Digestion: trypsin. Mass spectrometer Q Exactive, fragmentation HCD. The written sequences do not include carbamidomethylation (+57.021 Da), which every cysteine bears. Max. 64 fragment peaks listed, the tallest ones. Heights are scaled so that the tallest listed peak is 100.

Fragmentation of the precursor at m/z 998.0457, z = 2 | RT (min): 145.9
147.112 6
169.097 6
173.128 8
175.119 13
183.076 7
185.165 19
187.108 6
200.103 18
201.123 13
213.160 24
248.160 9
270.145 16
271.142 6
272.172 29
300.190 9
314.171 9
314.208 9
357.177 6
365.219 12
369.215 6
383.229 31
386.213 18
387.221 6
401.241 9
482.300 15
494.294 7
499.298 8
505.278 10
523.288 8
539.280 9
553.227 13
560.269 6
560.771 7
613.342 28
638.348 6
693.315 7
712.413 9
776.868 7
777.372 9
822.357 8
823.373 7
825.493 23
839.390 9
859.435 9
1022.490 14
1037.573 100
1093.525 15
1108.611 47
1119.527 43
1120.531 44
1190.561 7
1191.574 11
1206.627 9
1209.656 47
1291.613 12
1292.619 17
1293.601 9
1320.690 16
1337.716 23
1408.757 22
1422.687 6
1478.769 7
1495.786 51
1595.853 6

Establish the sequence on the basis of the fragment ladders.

Precursor: m/z 998.0457; charge: 2+; neutral mass: 1994.077 Da.

y ladder, read from the C-terminal end, beginning with water plus a proton (19.018):
y1 175.119: +156.101 = R
y2 272.172: +97.053 = P
y3 386.213: +114.041 = N
y4 499.298: +113.085 = L/I
y5 613.342: +114.044 = N
y6 712.413: +99.071 = V
y7 825.493: +113.080 = L/I
y9 1037.573: +212.080 = perhaps D + P (order unknown)
y10 1108.611: +71.038 = A
y11 1209.656: +101.045 = T
y12 1337.716: +128.060 = Q
y13 1408.757: +71.041 = A
y14 1495.786: +87.029 = S
Difference between MH+ and the last y ion: 499.30 = a gap of unknown composition

Series: b; read from: N-terminus; start: a proton (1.007):
b2 213.160: +212.153 = perhaps L/I + V (order unknown)
b3 314.208: +101.048 = T
b4 401.241: +87.033 = S

Given the precursor mass, the b ion at 401.241 and the y ion at 1495.786 break bonds that are 99.06 apart: V

These singly charged ions give only part of the sequence: <212.153>TSVSAQTA<212.080>LVNLNPR. Each L may be isoleucine.

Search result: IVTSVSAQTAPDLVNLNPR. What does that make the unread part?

Gap 212.153 -> IV (212.152)
Gap 212.080 -> PD (212.080)
Peptide mass: 1994.080 Da (calculated).

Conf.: 99%
Identified fragments: y9 at 1037.57 | y14 at 1495.79 | y11 at 1209.66 | y10 at 1108.61 | b4-H2O at 383.23 | y2 at 272.17 | y5 at 613.34 | b2 at 213.16 | y12 at 1337.72 | y7 at 825.49 | y13 at 1408.76 | a2 at 185.17 | y3 at 386.21 | internal-AQ at 200.10 | internal-TAP at 270.15 | y12-NH3 at 1320.69 | b5-H2O at 482.30 | internal-VT at 201.12 | y1 at 175.12 | b4 at 401.24 | b3 at 314.21 | y6 at 712.41 | internal-PDLVN at 539.28 | internal-VT-CO at 173.13 | y4 at 499.30 | internal-VTSV at 387.22 | internal-AP at 169.10 | internal-SV at 187.11